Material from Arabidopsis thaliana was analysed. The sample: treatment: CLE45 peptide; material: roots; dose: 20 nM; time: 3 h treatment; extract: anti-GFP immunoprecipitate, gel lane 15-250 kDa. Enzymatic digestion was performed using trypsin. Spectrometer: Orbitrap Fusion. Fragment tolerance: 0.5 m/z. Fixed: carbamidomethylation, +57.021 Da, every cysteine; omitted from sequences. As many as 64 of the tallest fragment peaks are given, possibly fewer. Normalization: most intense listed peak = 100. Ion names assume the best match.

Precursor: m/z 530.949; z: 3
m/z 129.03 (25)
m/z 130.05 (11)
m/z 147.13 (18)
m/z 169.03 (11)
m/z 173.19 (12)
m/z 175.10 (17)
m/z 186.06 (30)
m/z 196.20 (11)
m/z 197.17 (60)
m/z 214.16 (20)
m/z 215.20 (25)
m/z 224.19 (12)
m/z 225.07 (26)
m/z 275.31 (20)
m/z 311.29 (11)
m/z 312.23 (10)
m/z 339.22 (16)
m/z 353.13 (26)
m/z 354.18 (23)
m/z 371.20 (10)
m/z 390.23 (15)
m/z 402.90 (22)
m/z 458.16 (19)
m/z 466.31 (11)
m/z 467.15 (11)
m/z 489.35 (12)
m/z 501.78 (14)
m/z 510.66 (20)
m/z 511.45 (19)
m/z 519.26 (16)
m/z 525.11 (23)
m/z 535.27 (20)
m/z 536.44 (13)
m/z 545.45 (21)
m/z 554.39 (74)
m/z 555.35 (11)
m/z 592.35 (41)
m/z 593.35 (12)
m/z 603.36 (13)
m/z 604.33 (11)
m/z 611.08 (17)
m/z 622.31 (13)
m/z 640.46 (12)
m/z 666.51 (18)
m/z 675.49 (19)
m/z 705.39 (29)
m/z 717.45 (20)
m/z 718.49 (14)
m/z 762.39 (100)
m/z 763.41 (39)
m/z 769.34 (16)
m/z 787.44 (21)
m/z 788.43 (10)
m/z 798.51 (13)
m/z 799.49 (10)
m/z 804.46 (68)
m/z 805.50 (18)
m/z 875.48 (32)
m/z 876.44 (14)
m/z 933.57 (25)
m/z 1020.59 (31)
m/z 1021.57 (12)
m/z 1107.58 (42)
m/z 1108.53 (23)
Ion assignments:
mz,ion
147.13,y1 +K
275.31,y2 +K
489.35,y4 +TL
603.36,y5 +N
717.45,y6 +N
804.46,y7 +S
402.90,y7^2
933.57,y8 +E
1020.59,y9 +S
1107.58,y10 +S
554.39,y10^2
611.08,y11^2 +I
675.49,y12^2 +E
371.20,b3 +QLE
787.44,b7
224.19,b2-18
466.31,b4-18
214.16,a2
525.11,precursor-18^3
788.43,b7 13C
805.50,y7 13C
1021.57,y9 13C
1108.53,y10 13C
Suggested sequence: QLEISSESNNTLKK (near certain, 99%)
Elemental formula: C66H115N19O26
Theoretical neutral mass: 1589.8261 Da
Share of listed intensity explained: 38%
Bonds covered: 11 of 13
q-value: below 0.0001
Measured neutral mass: 1589.825 Da